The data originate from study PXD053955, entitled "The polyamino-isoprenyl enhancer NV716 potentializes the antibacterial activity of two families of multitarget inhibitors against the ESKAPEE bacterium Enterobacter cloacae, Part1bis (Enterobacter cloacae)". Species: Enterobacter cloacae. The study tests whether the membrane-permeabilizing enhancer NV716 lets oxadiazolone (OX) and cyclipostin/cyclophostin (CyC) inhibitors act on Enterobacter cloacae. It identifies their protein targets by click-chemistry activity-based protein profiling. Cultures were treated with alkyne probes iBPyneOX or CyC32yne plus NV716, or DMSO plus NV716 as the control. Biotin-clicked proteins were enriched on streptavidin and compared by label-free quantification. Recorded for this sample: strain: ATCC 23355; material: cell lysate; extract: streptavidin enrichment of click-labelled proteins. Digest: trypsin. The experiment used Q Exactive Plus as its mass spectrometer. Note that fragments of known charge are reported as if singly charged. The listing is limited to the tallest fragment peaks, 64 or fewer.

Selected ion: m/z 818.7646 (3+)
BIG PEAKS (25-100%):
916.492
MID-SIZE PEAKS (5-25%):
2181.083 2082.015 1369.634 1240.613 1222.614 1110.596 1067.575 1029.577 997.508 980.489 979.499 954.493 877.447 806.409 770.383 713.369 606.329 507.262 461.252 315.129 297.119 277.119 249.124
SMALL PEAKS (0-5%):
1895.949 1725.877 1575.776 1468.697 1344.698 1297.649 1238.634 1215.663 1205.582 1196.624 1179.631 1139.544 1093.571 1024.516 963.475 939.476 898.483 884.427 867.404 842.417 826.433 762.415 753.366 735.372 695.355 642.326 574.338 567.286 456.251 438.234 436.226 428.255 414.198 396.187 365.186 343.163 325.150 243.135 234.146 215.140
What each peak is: y4 = 461.25, y5 +I = 574.34, y7 +ST = 762.42, y9 +PG = 916.49, y10 +L = 1029.58, y11 +W = 1215.66, y12 +E = 1344.70, b3 +EAN = 315.13, b4 +V = 414.20, b7 +QGK(+43.01) = 770.38, b8 +N = 884.43, b9 +L = 997.51, b10 +I = 1110.60, b12++ +EW = 713.37, y9-H2O = 898.48, b3-H2O = 297.12, b4-H2O = 396.19, b8-NH3 = 867.40, b9-H2O = 979.50, b9-NH3 = 980.49, b10-NH3 = 1093.57, b11-NH3 = 1222.61, TI internal = 215.14, IE internal = 243.14, PGST internal = 343.16, PGSTI internal = 456.25, PGSTIW internal = 642.33
Sequence: EANVQGK(+43.01)NLIEWLPGSTIWAGK
Posterior probability: 85%
PTMs: carbamylation on K7 | Molecular formula: C111H172N30O33 | Monoisotopic mass: 2453.2703 Da | Mass error: +0.7 ppm | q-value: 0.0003 | Observed mass: 2453.272 Da